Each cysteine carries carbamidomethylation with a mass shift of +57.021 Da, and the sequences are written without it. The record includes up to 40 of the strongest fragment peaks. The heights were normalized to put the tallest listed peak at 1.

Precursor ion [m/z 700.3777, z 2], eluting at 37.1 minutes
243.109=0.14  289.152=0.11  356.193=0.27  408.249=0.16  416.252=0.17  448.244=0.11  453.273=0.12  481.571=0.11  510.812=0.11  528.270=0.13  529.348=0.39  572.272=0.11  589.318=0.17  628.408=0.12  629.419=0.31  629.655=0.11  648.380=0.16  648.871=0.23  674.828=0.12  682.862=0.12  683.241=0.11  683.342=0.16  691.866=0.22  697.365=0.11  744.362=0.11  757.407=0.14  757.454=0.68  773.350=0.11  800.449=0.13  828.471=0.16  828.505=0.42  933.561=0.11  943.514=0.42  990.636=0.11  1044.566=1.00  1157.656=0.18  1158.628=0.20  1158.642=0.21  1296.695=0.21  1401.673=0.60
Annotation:
529.348	y4
628.408	y5 +V
757.454	y6 +E
828.505	y7 +A
943.514	y8 +D
1044.566	y9 +T
1157.656	y10 +L
243.109	b2 +NQ
356.193	b3 +L
572.272	b5 +TD
691.866	p-NH3(2+)
Peptide candidates:
1) NQLTDAEVLQIR (firm)
Modified residues: none | Chemical formula: C59H102N18O21 | Monoisotopic mass: 1398.7467 Da | Mass error: -4.2 ppm | Explained intensity: 46% | Species: Caulobacter vibrioides | Order taken from the database: N1-Q2, L9-R12

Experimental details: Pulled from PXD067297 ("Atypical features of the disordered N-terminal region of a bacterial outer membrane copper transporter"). The sample was taken from Caulobacter vibrioides NA1000. Sample details: strain: NA1000; medium: PYE. The sample was digested using trypsin. Which instrument? timsTOF Pro.